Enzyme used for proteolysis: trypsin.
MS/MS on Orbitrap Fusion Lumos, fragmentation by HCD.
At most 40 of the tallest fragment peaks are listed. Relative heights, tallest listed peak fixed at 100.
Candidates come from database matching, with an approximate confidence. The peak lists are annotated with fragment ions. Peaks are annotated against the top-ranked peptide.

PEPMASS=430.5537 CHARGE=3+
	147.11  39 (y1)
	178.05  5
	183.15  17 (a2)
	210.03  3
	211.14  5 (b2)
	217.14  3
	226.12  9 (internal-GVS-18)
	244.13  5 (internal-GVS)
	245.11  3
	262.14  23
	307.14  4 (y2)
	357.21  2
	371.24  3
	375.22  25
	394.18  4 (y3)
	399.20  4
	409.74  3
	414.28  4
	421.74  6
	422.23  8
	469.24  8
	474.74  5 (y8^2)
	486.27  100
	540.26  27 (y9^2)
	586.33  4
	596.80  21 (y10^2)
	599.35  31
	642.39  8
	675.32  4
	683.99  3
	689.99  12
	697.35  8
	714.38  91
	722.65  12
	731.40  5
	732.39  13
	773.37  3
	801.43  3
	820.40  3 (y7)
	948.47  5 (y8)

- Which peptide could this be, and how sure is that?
  PLMQNRGVSC[Carbamidomethyl]K
Confidence: 99%